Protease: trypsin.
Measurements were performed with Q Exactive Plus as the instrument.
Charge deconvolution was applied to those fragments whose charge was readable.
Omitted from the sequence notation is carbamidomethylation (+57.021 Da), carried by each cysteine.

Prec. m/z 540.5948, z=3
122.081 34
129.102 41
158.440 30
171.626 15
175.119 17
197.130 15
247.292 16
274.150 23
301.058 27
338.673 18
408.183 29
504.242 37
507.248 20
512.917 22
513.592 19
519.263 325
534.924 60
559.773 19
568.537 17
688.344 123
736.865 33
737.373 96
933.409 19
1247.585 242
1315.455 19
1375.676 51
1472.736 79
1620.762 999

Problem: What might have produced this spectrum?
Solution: M(+15.99)PKEELAEEESRR (99%)

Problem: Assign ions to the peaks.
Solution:
y1+ 175.119
y4++ 274.150
y5++ 338.673
y9++ 559.773
y10+ 1247.585
y11+ 1375.676
y11++ 688.344
y12+ 1472.736
y12++ 736.865
parent-CH4SO+++ 519.263
parent-NH3+++ 534.924

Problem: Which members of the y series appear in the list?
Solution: y1, y4, y5, y9, y10, y11 and y12.

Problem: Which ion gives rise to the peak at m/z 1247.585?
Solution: m/z 1247.585 represents y10+, namely the last 10 residues (EELAEEESRR), charge 1+.

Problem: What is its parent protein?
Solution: Putative inorganic phosphate export protein YjbB (yjbB, Q8X5Z7), residues 388 to 400.